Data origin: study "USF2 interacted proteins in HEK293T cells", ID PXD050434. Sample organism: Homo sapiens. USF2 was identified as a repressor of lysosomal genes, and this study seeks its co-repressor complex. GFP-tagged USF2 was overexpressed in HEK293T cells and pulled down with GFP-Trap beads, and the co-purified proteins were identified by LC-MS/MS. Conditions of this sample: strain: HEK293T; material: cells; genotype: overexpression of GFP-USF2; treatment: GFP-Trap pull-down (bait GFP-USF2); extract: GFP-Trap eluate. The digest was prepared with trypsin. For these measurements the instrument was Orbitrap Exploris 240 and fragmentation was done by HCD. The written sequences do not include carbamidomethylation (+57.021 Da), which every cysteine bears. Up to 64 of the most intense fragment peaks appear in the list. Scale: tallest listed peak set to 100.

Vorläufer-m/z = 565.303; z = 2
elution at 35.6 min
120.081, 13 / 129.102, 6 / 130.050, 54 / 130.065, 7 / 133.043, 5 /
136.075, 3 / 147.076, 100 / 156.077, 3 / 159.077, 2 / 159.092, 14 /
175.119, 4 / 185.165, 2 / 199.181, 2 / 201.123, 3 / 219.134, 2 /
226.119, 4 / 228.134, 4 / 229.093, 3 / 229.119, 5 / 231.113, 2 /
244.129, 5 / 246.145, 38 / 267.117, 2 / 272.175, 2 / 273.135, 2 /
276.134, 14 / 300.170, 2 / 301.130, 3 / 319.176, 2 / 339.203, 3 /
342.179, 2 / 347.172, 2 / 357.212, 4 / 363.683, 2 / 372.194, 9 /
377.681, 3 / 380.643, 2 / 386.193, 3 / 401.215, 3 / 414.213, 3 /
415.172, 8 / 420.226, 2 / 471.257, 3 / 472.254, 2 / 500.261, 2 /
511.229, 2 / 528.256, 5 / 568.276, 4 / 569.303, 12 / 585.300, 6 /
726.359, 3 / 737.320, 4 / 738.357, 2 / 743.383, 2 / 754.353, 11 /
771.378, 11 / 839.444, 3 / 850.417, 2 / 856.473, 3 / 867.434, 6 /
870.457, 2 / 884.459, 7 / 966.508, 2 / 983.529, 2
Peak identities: 147.076 y1+ +Q, 246.145 y2+ +V, 244.129 b2+ +DK, 357.212 b3+ +I, 471.257 b4+ +N, 585.300 b5+ +N, 771.378 b6+ +W, 386.193 b6++, 884.459 b7+ +I, 983.529 b8+ +V, 130.050 y1-NH3+, 228.134 y2-H2O+, 229.119 y2-NH3+, 226.119 b2-H2O+, 339.203 b3-H2O+, 568.276 b5-NH3+, 754.353 b6-NH3+, 377.681 b6-NH3++, 867.434 b7-NH3+, 966.508 b8-NH3+, 743.383 a6+, 856.473 a7+, 229.093 int. NN, 272.175 int. WI-CO, 273.135 int. NW-CO, 300.170 int. WI, 301.130 int. NW, 342.179 int. INN, 414.213 int. NWI, 415.172 int. NNW, 528.256 int. INNW, 159.092 Imm-W
Peptide: DKINNWIVQ [secure, 99%]
Mods: none; Elemental formula: C51H80N14O15; Monoisotopic mass: 1128.5928 Da; Explained intensity: 72%; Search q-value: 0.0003; Measured neutral mass: 1128.591 Da; Cleavage: one end was not made by the enzyme; Order not fixed by the main ion series: D1-K2